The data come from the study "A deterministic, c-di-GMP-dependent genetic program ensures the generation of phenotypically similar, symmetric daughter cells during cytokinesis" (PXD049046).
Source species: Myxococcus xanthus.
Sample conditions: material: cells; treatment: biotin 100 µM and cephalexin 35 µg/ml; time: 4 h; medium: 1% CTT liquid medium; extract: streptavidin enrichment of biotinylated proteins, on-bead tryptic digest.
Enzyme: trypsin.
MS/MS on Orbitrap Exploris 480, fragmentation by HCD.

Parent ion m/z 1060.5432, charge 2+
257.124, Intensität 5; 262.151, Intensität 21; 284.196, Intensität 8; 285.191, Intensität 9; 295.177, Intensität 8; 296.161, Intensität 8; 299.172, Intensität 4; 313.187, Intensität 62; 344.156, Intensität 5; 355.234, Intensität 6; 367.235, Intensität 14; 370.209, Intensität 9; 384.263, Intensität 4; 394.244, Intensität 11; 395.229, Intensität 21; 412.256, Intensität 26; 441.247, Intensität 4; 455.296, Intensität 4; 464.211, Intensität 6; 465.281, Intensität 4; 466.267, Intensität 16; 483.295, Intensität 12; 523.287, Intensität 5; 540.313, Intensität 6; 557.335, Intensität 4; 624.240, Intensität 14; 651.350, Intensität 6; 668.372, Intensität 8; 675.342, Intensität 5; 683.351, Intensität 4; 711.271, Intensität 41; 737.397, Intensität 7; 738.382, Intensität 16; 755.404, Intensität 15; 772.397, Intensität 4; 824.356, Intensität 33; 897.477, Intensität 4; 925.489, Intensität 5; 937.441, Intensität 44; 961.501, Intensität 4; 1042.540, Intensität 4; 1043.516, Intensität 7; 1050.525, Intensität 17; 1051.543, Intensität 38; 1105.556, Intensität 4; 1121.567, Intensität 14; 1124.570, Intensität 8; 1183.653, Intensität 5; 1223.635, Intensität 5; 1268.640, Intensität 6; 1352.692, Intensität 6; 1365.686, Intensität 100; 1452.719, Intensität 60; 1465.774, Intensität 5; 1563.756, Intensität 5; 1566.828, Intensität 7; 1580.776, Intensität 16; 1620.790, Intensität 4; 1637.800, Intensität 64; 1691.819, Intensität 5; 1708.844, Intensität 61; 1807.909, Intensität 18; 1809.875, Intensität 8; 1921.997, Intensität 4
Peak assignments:
262.151,y2
464.211,y4
624.240,y5
711.271,y6
824.356,y7
937.441,y8
1050.525,y9
1121.567,y10
1268.640,y11
1365.686,y12
683.351,y12(2+)
1452.719,y13
1580.776,y14
1637.800,y15
1708.844,y16
1807.909,y17
313.187,b3
412.256,b4
483.295,b5
540.313,b6
668.372,b7
755.404,b8
1183.653,b12
1563.756,y14-NH3
1691.819,y16-NH3
295.177,b3-H2O
296.161,b3-NH3
394.244,b4-H2O
395.229,b4-NH3
465.281,b5-H2O
466.267,b5-NH3
523.287,b6-NH3
651.350,b7-NH3
737.397,b8-H2O
738.382,b8-NH3
285.191,a3
384.263,a4
455.296,a5
1051.543,parent-H2O(2+)
257.124,internal-AGQ
284.196,internal-ALV
344.156,internal-AGQS
355.234,internal-ALVA
Candidates:
1. QALVAGQSPFAIILSC[+57.0215]SDSR, confident, 99%
Elemental formula: C91H150N26O30S; Monoisotopic mass: 2119.0732 Da; Mass error: -0.6 ppm; Explained intensity: 87%; Bond coverage: 15 of 19; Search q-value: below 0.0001; Observed mass: 2119.072 Da; Order not shown by the fragments: Q1-L3, S17-D18, S19-R20